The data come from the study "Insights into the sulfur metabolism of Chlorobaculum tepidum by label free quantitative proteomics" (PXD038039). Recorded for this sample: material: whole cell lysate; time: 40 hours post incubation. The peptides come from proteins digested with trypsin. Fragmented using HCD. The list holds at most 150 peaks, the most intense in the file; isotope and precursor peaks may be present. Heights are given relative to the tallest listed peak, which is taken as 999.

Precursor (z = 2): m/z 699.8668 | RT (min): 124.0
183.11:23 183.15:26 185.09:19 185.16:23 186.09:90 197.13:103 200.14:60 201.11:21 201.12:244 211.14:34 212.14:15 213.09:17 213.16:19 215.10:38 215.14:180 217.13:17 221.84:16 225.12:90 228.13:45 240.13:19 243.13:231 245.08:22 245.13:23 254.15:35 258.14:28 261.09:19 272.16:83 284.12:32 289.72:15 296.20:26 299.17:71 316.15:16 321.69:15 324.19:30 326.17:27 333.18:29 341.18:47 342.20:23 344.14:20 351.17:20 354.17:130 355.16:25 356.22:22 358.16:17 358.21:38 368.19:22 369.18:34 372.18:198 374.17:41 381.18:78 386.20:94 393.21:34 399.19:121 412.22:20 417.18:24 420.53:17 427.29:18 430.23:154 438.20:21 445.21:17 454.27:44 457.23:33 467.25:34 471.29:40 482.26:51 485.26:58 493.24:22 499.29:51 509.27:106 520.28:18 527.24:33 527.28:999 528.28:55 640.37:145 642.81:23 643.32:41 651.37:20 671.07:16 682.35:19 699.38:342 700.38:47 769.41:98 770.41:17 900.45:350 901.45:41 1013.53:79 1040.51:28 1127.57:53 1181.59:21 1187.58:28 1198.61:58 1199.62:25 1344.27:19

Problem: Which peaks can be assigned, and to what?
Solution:
b2-H2O	183.11
int. LP-CO	183.15
int. AN	186.09
int. NI-CO	200.14
b2	201.12
int. LP	211.14
int. EL-CO	215.14
int. EL-H2O	225.12
int. NI	228.13
int. EL	243.13
int. IM	245.13
b3-H2O	254.15
y2-H2O	258.14
int. ME	261.09
b3	272.16
int. PGE	284.12
int. LAN	299.17
y3-NH3	316.15
y3	333.18
a4	358.21
b4-H2O	368.19
b4-NH3	369.18
int. IME	374.17
int. PPGE	381.18
b4	386.20
y4-H2O	412.22
y4	430.23
a5	471.29
b5-NH3	482.26
b5	499.29
y5-H2O	509.27
y5	527.28
y5 isotope	528.28
y6	640.37
y7	769.41
y7 isotope	770.41
y8	900.45
y8 isotope	901.45
y9	1013.53
y10	1127.57
y11-NH3	1181.59
y11	1198.61
y11 isotope	1199.62

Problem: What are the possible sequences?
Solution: SLANIMELPPGEK
Probability correct: 99%
Alternative assignments: none

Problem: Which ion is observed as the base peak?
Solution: The identity of the m/z 527.28 peak is y5: the last 5 residues (PPGEK), charge 1+.

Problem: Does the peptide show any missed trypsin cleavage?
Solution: The peptide contains none.

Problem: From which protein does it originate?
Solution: DNA gyrase subunit A (gyrA, Q8KG27), residues 582 to 594.

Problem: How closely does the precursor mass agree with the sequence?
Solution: Theoretical m/z 699.8685; mass error -2.4 ppm.